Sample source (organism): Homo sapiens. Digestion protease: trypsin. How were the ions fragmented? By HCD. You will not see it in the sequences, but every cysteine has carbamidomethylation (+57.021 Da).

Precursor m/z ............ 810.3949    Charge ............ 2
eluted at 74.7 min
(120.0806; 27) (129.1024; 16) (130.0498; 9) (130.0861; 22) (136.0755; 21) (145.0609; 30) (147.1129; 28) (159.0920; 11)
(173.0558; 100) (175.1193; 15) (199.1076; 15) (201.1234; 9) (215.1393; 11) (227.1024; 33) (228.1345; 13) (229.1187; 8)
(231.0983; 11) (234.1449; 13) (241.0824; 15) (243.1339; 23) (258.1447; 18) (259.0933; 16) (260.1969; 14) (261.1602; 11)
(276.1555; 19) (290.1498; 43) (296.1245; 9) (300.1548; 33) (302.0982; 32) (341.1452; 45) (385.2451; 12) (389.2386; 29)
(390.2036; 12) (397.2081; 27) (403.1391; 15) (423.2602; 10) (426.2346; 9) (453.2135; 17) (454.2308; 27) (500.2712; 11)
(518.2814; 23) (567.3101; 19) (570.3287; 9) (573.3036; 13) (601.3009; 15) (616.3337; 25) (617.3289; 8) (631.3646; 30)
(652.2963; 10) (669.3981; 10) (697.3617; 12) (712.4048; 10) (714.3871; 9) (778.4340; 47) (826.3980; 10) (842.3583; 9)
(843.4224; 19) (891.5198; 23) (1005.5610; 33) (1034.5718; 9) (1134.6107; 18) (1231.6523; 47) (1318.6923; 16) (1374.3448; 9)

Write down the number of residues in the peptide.
Length: 13 residues.

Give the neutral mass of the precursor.
The m/z less the proton mass (1.00728), all multiplied by 2, is 1618.775 Da.

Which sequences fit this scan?
* (+43.01)-EESPENLFLELEK (0.99)

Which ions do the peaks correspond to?
* 147.11 = y1 +K
* 276.16 = y2 +E
* 389.24 = y3 +L
* 518.28 = y4 +E
* 631.36 = y5 +L
* 778.43 = y6 +F
* 891.52 = y7 +L
* 1005.56 = y8 +N
* 1134.61 = y9 +E
* 1231.65 = y10 +P
* 616.33 = y10^2
* 1318.69 = y11 +S
* 173.06 = b1 +(+43.01)-E
* 302.10 = b2 +E
* 842.36 = b7
* 129.10 = y1-H2O
* 130.09 = y1-NH3
* 258.14 = y2-H2O
* 500.27 = y4-H2O
* 145.06 = a1
* 199.11 = int. PE-CO
* 215.14 = int. LE-CO
* 227.10 = int. PE
* 228.13 = int. NL
* 243.13 = int. LE
* 261.16 = int. LF
* 341.15 = int. PEN
* 390.20 = int. FLE
* 454.23 = int. PENL
* 601.30 = int. PENLF
* 714.39 = int. PENLFL
* 120.08 = immonium F

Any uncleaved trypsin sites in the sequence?
No site was missed.

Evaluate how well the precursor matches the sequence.
Since the calculated m/z is 810.3936, the error works out to +1.6 ppm.

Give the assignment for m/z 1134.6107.
Ion: y9. m/z: 1134.6107. Corresponds to the last 9 residues (ENLFLELEK), charge 1+.